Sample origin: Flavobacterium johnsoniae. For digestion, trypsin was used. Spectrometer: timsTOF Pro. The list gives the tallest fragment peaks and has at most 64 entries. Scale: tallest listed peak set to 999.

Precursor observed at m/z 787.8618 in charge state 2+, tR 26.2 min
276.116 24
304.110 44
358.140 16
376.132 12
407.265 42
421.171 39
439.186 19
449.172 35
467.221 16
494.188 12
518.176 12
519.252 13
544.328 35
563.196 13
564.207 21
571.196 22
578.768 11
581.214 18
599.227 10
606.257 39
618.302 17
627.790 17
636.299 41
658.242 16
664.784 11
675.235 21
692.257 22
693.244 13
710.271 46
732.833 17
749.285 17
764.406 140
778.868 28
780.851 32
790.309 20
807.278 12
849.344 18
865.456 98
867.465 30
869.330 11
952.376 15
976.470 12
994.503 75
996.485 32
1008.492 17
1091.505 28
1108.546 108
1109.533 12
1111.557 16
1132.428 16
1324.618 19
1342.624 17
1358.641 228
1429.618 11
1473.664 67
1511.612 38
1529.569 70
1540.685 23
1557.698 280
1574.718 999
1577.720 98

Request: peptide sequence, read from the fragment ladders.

The precursor is at m/z 787.8618, its charge is 2+, and its neutral mass is 1573.709 Da.

With water plus a proton (19.018) as the starting point, the y ladder from the C-terminus reads:
y 407.265: +388.247 = a stretch of undetermined residues
y 544.328: +137.063 = H
y 764.406: +220.078 = a gap consistent with G + Y
y 865.456: +101.050 = T
y 994.503: +129.047 = E
y 1108.546: +114.043 = N
y 1358.641: +250.095 = a gap consistent with S + Y
y 1473.664: +115.023 = D
Last y ion to whole peptide (MH+): 101.05 = T

b fragments, read from the N-terminus, starting with one proton (1.007):
b 304.110: +303.103 = a stretch of undetermined residues
b 581.214: +277.104 = a gap consistent with N + Y
b 710.271: +129.057 = E

Between the cleavages of b 304.110 and y 1358.641, by the precursor mass: 87.03 = S
Between the cleavages of b 304.110 and y 1108.546, by the precursor mass: 163.07 = Y

Together the steps give TDSYNET(220.078 Da)H(388.247 Da), with each open stretch written as its mass.

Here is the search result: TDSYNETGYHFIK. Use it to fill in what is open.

The gap of 220.078 is GY, calculated 220.085.
The gap of 388.247 is FIK, calculated 388.247.
Peptide mass: 1573.705 Da (calculated).

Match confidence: 0.99
Fragment matches: 407.265 [y3] | 544.328 [y4] | 764.406 [y6] | 865.456 [y7] | 994.503 [y8] | 1108.546 [y9] | 636.299 [y10++] | 1358.641 [y11] | 1473.664 [y12] | 304.110 [b3] | 581.214 [b5] | 710.271 [b6] | 976.470 [y8-H2O] | 1091.505 [y9-NH3] | 627.790 [y10-NH3++] | 449.172 [b4-H2O] | 692.257 [b6-H2O] | 693.244 [b6-NH3] | 276.116 [a3] | 778.868 [precursor-H2O++] | 1574.718 [precursor] | 494.188 [internal SYNE]